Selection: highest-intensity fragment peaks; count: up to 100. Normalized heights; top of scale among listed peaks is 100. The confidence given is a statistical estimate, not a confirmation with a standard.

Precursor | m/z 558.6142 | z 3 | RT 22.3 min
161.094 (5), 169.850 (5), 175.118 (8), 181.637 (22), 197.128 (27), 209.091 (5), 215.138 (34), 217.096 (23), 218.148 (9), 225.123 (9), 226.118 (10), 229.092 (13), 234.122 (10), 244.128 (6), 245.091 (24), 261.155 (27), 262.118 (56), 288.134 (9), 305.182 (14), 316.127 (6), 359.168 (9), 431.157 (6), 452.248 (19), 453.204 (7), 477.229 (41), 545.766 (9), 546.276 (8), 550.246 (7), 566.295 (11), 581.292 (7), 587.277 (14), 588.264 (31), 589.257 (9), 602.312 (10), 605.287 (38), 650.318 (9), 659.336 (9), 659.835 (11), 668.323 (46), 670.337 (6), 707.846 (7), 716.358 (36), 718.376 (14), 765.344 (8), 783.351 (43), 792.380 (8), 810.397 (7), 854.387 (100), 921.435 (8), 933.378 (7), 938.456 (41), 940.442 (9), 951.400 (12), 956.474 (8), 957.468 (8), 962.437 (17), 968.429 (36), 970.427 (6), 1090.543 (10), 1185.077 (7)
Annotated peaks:
261.16 → y2 +NK
477.23 → y4 +SE
605.29 → y5 +Q
718.38 → y6 +I
962.44 → y8 +DE
1090.54 → y9 +K
545.77 → y9^2
602.31 → y10^2 +L
659.34 → y11^2 +N
716.36 → y12^2 +N
956.47 → b8
244.13 → y2-NH3
587.28 → y5-H2O
588.26 → y5-NH3
650.32 → y11-H2O^2
707.85 → y12-NH3^2
225.12 → b2-H2O
453.20 → b4-H2O
566.30 → b5-H2O
810.40 → b7-NH3
938.46 → b8-H2O
215.14 → a2
659.84 → y11^2 13C
First choice: EINNLKDEIQSENK [99%]
Monoisotopic mass: 1672.8268 Da; Backbone bonds with an ion: 9 of 13; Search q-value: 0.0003; Protein match: Golgi to ER traffic protein 1 (GET1, P53192); Protein positions: 81-94; Taxon: Saccharomyces cerevisiae; Neutral mass: 1672.821 Da; Order not shown by the fragments: E1-I2, D7-E8, S11-E12, N13-K14
Likely interfering peptide: FNADSEFSAK, 2+, precursor 558.25. Ions: y2 218.15, b2 262.12, y3 305.18, y4 452.25, y5 581.29, y6 668.32, y7 783.35, y8 854.39, y9 968.43

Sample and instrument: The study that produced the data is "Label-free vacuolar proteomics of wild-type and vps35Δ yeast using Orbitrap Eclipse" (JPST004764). Species: Saccharomyces cerevisiae. Recorded for this sample: strain: BY4741; material: isolated vacuoles; genotype: vps35 deletion; time: stationary phase. The proteins underwent trypsin digestion. Note that the data were acquired on Orbitrap Eclipse with HCD fragmentation.